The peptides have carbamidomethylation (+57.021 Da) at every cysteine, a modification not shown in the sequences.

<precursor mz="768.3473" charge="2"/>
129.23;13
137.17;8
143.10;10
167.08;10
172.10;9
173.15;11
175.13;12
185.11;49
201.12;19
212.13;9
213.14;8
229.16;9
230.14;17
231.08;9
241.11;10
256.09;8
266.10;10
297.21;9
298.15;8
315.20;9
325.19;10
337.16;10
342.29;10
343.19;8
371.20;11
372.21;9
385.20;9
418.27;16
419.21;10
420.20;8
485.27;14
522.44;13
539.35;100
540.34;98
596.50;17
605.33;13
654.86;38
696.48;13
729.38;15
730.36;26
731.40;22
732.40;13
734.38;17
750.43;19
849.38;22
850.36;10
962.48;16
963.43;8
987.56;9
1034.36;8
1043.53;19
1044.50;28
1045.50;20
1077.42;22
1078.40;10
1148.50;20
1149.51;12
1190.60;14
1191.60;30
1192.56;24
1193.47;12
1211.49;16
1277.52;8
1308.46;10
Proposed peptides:
1. NGSEADIDEGLYSR(+10) [almost certain, 99%]
Modified residues: a heavy SILAC label on R14
Monoisotopic mass: 1534.6775 Da
Share of listed intensity explained: 32%
Protein match: Ubiquitin-like modifier-activating enzyme 1 (UBA1, P22314)
Position in protein: 44-57
Protein's organism: Homo sapiens
Neutral mass: 1534.680 Da
Order not shown by the fragments: N1-G2, G10-S13
Fragment annotation: 185.11 -> y1 | 605.33 -> y5 | 734.38 -> y6 | 849.38 -> y7 | 962.48 -> y8 | 1077.42 -> y9 | 539.35 -> y9(2+) | 1148.50 -> y10 | 1277.52 -> y11 | 172.10 -> b2 | 167.08 -> y1-H2O | 241.11 -> b3-H2O | 371.20 -> b4-NH3 | 850.36 -> y7 isotope | 963.43 -> y8 isotope | 1078.40 -> y9 isotope | 1149.51 -> y10 isotope

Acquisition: Biological source: Homo sapiens. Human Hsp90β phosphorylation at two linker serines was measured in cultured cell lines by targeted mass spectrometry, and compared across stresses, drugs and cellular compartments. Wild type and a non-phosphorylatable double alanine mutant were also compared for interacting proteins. The experiment used Orbitrap Fusion as its mass spectrometer. The fragment scans are low resolution (about ±0.5 m/z).